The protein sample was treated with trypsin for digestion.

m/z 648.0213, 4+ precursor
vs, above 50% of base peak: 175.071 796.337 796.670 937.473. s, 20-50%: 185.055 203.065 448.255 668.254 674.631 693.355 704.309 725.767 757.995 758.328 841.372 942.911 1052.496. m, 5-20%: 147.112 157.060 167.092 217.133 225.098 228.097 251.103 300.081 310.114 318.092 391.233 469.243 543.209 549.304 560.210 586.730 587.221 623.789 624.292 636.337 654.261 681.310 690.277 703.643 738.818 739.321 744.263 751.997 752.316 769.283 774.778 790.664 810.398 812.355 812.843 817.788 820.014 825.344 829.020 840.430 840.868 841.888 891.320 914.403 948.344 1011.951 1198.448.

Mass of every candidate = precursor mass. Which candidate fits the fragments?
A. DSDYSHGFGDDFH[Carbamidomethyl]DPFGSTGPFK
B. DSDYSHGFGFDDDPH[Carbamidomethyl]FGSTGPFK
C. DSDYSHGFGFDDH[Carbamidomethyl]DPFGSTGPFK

Candidate C: DSDYSHGFGFDDH[Carbamidomethyl]DPFGSTGPFK.

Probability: 0.85
Identified fragments: y1 +K = 147.112, y3 +PF = 391.233, y4 +G = 448.255, y5 +T = 549.304, y6 +S = 636.337, y7 +G = 693.355, y8 +F = 840.430, y9 +P = 937.473, y9++ = 469.243, y10 +D = 1052.496, y11++ +H[Carbamidomethyl] = 623.789, y12++ +D = 681.310, y13++ +D = 738.818, y14++ +F = 812.355, y15++ +G = 840.868, y16++ +F = 914.403, y17++ +G = 942.911, y18+++ +H = 674.631, y19+++ +S = 703.643, y20+++ +Y = 757.995, y21+++ +D = 796.337, y22+++ +S = 825.344, b2 +DS = 203.065, b3 +D = 318.092, b13++ = 769.283, b2-H2O = 185.055, b3-H2O = 300.081, b7-H2O = 744.263, b8-H2O = 891.320, b9-H2O = 948.344, b14-H2O++ = 817.788, a2 = 175.071, int(SH) = 225.098, int(YS) = 251.103, int(DH[Carbamidomethyl]) = 310.114, y11++ 13C = 624.292, y13++ 13C = 739.321, y20+++ 13C = 758.328, y21+++ 13C = 796.670, y15++ 13C = 841.372